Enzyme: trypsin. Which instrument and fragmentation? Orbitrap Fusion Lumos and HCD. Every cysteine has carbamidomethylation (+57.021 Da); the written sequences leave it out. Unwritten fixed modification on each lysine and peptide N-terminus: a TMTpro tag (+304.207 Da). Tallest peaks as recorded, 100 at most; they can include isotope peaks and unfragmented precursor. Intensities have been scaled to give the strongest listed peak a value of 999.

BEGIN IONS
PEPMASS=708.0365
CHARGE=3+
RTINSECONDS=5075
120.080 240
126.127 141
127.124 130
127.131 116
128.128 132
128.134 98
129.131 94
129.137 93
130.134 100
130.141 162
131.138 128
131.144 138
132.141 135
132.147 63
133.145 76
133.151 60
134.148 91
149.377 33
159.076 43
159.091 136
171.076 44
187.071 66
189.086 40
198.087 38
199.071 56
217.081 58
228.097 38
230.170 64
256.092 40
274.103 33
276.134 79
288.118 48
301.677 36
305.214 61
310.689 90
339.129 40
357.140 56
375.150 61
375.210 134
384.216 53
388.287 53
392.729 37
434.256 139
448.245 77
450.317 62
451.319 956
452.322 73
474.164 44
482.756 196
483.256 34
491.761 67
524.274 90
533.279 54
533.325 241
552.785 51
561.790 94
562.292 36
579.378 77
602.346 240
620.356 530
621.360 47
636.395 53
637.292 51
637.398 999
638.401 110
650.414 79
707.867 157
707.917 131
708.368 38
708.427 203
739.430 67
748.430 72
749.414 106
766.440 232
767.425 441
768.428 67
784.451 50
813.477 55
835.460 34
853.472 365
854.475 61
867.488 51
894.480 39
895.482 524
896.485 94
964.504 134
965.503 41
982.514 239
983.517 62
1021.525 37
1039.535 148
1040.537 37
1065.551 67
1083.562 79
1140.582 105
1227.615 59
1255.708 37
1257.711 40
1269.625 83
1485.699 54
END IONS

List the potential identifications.
EVSFQSTGESEWK (confidence 99%)

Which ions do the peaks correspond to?
* 637.398 = y2
* 451.319 = y1
* 620.356 = b3
* 895.482 = b5
* 767.425 = b4
* 853.472 = y4
* 533.325 = b2
* 602.346 = b3-H2O
* 120.080 = imm. F
* 982.514 = b6
* 766.440 = y3
* 482.756 = y5-H2O^2+
* 130.141 = reporter ion
* 1039.535 = y6
* 126.127 = reporter ion
* 434.256 = b1
* 131.144 = reporter ion
* 159.091 = imm. W
* 132.141 = reporter ion
* 375.210 = y3-NH3^2+
* 964.504 = b6-H2O
* 128.128 = reporter ion
* 127.124 = reporter ion
* 131.138 = reporter ion
* 127.131 = reporter ion
* 638.401 = y2 isotope
* 749.414 = b4-H2O
* 1140.582 = b8
* 130.134 = reporter ion
* 128.134 = reporter ion
* 561.790 = y7-H2O^2+
* 896.485 = b5 isotope
* 129.131 = reporter ion
* 129.137 = reporter ion
* 134.148 = reporter ion
* 310.689 = y2-NH3^2+
* 1269.625 = b9
* 276.134 = int FQ
* 1083.562 = b7
* 133.145 = reporter ion
* 452.322 = y1 isotope
* 748.430 = y3-H2O
* 739.430 = a4
* 491.761 = y5^2+
* 1065.551 = b7-H2O
* 768.428 = b4 isotope
* 187.071 = int GE
* 132.147 = reporter ion
* 983.517 = b6 isotope
* 375.150 = int STGE
* 305.214 = whole tag
* 854.475 = y4 isotope
* 133.151 = reporter ion
* 1227.615 = y8
* 217.081 = int ES
* 199.071 = int ES-H2O
* 1485.699 = b11
* 867.488 = a5
* 288.118 = int TGE
* 621.360 = b3 isotope
* 171.076 = int ST-H2O
* 159.076 = int TG
* 965.503 = b6-H2O isotope
* 189.086 = int ST
* 256.092 = int GES-H2O
* 1021.525 = y6-H2O
* 1040.537 = y6 isotope
* 562.292 = y7-H2O^2+ isotope
* 835.460 = y4-H2O
* 483.256 = y5-H2O^2+ isotope
* 274.103 = int GES

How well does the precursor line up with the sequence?
Using the theoretical m/z of 708.0365, one obtains an error of +0.1 ppm.

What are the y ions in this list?
y1, y2, y3, y4, y5, y6 and y8.

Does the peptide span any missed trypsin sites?
No missed sites.

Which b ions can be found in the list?
b1, b2, b3, b4, b5, b6, b7, b8, b9 and b11.